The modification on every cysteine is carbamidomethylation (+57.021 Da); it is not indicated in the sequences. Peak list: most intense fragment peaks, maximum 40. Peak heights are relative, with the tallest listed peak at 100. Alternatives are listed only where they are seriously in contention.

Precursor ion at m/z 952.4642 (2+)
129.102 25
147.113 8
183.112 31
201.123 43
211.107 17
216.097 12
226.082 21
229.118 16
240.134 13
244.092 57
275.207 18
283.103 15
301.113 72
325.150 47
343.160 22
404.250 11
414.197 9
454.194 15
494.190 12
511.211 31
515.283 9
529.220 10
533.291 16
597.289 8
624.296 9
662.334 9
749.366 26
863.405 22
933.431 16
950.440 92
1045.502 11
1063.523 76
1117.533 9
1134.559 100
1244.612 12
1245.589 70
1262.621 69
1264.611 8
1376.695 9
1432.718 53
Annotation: 129.102 is y1-H2O; 147.113 is y1; 201.123 is a2; 211.107 is b2-H2O; 216.097 is internal NE-CO; 226.082 is internal NE-H2O; 229.118 is b2; 244.092 is internal NE; 275.207 is y2; 283.103 is internal NEG-H2O; 301.113 is internal NEG; 325.150 is b3-H2O; 343.160 is b3; 404.250 is y3; 414.197 is internal NEGI; 454.194 is b4-H2O; 511.211 is b5-H2O; 515.283 is y4-H2O; 529.220 is b5; 533.291 is y4; 624.296 is b6-H2O; 662.334 is y5; 749.366 is y6; 863.405 is y7; 950.440 is y8; 1063.523 is y9; 1117.533 is y10-NH3; 1134.559 is y10; 1244.612 is y11-H2O; 1245.589 is y11-NH3; 1262.621 is y11; 1432.718 is y13
Interpretation: EVNEGIQALSNSEEEKK
How sure: almost certain, 99%
Alternative assignments: none in contention
Modifications: none
Share of listed intensity explained: 90%
Bond coverage: 15 of 16
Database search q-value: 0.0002
Residues the ladder does not order: E1-V2

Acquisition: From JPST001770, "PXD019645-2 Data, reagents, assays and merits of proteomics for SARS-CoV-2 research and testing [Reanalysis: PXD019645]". Protease for the digest: trypsin. Instrument: Orbitrap Fusion Lumos.